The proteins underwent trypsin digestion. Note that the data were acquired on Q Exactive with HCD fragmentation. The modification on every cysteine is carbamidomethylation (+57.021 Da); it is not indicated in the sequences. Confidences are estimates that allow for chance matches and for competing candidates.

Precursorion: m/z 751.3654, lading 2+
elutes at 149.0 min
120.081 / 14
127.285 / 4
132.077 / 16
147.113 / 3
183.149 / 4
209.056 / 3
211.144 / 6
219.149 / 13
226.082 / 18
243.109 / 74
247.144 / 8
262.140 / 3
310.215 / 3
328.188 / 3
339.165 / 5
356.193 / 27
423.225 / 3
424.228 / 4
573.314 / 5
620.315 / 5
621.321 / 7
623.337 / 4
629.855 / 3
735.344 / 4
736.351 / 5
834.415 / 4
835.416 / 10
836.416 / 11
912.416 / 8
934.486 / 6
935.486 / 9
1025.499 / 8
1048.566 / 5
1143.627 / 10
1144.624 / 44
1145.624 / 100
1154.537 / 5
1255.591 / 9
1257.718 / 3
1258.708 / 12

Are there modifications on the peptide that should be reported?
No, there is none to report.

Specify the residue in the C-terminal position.
Residue: lysine (K).

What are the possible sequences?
{"VFTELCETFLDK": 0.99}

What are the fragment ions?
[(120.081, "Imm-F"), (147.113, "y1"), (219.149, "a2"), (247.144, "b2"), (262.140, "y2"), (623.337, "y5"), (912.416, "y7"), (1025.499, "y8"), (1154.537, "y9"), (1255.591, "y10")]
Likely interfering peptide: NQLPLVVDAICTR, 2+, precursor 749.90. Ions: b2 243.109, b3 356.193, y5 620.315, y6 735.344, y7 834.415, y10 1143.627